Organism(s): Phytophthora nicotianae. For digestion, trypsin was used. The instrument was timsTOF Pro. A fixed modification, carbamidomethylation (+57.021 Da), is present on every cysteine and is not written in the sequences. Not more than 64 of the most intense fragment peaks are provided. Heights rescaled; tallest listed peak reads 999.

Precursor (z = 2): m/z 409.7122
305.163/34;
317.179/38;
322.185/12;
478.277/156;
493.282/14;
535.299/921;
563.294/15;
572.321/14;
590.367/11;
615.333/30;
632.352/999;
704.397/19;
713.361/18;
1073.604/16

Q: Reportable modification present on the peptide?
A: Negative.

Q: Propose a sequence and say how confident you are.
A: DAPGGVFR
Probability: 99%
Also possible: none found

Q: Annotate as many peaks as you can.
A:
- 305.16: y2-NH3
- 322.19: y2
- 478.28: y4
- 535.30: y5
- 615.33: y6-NH3
- 632.35: y6

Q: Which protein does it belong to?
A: Clathrin heavy chain (L915_08423, W2GVQ7), residues 242 to 249; number of other genes with the same peptide: 1.

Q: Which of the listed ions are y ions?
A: y2, y4, y5 and y6.

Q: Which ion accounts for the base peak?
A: m/z 632.352: y6, the last 6 residues (PGGVFR), charge 1+.